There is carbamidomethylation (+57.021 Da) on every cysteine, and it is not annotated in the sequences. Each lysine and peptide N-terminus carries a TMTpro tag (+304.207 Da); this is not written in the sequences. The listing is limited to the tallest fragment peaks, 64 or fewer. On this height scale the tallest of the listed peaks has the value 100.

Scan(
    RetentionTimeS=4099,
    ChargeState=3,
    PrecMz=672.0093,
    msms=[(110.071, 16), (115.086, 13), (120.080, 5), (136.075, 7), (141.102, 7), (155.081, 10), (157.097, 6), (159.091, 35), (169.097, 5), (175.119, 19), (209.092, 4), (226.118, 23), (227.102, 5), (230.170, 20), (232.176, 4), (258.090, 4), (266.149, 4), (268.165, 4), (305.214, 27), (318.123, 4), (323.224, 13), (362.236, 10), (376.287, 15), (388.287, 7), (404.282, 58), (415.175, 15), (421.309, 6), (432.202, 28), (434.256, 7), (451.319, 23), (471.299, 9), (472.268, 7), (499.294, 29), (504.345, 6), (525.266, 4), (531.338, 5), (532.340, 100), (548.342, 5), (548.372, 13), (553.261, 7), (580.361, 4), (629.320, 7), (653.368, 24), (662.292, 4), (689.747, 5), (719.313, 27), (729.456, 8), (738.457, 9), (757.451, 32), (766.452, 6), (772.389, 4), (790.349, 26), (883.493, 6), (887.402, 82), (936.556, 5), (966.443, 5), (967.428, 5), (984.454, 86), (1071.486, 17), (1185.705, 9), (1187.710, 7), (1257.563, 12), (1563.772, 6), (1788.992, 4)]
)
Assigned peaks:
175.12  y1
432.20  y3
662.29  y5
719.31  y6
790.35  y7
887.40  y8
984.45  y9
1071.49  y10
1257.56  y11
404.28  b1
532.34  b2
757.45  b4
318.12  y2-NH3
415.18  y3-NH3
966.44  y9-H2O
967.43  y9-NH3
376.29  a1
504.35  a2
729.46  a4
141.10  internal PA-CO
169.10  internal PA
209.09  internal EP-H2O
226.12  internal QP
227.10  internal EP
258.09  internal PC
266.15  internal PPA
553.26  internal PPAGTE
159.09  immonium W
305.21  intact tag
What it could be:
* VQPQWSPPAGTEPCR, 0.99
Chemical formula: C82[13C]7H137N23[15N]2O26S | Calculated monoisotopic mass: 2013.0063 Da | Mass error: -0.1 ppm | Backbone bonds with an ion: 11 of 14 | From protein: Cysteine--tRNA ligase, cytoplasmic (Cars1, Q9ER72) | Organism: Mus musculus

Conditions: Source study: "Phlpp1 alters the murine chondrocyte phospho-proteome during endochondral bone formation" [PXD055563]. The origin of the sample is Mus musculus. Conditions of this sample: material: chondrocytes; extract: total protein (unenriched); fraction: 03. Digestion was done with trypsin. Instrument of acquisition: Orbitrap Fusion Lumos.